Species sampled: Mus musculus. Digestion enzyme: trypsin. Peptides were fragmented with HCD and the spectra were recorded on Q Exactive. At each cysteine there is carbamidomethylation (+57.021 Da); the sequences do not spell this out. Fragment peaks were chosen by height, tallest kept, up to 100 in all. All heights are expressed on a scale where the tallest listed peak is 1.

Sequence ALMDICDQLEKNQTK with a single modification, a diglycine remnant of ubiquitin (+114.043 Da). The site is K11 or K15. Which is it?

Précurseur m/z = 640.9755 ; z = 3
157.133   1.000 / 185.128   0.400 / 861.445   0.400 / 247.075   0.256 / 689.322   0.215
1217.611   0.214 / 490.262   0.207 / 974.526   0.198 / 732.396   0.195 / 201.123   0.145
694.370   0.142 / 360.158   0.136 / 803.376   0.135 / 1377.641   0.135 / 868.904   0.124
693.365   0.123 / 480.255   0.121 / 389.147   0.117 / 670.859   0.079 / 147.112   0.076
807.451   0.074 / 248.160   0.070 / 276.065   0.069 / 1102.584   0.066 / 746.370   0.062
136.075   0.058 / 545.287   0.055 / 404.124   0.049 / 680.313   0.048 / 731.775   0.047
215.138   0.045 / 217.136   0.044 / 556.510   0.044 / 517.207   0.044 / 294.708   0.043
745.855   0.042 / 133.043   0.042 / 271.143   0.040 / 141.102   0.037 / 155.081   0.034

The modified residue is K11: ALMDICDQLEK[+114.0429]NQTK. Putting the modification on K11 matches y1 at 147.112 and y2 at 248.160; putting it on K15 does not.

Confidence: 99%
Fragment ions: C(cam) immonium 133.043 | y1 147.112 | a2 157.133 | b2 185.128 | MD internal 247.075 | y2 248.160 | CD internal 276.065 | LMD internal 360.158 | DIC internal 389.147 | CDQ internal 404.124 | y4 490.262 | ICDQ internal 517.207 | y10-H2O^2+ 680.313 | y10^2+ 689.322 | y5 732.396 | y12^2+ 803.376 | y6 861.445 | y13^2+ 868.904 | y7 974.526 | y8 1102.584 | y9 1217.611 | y10 1377.641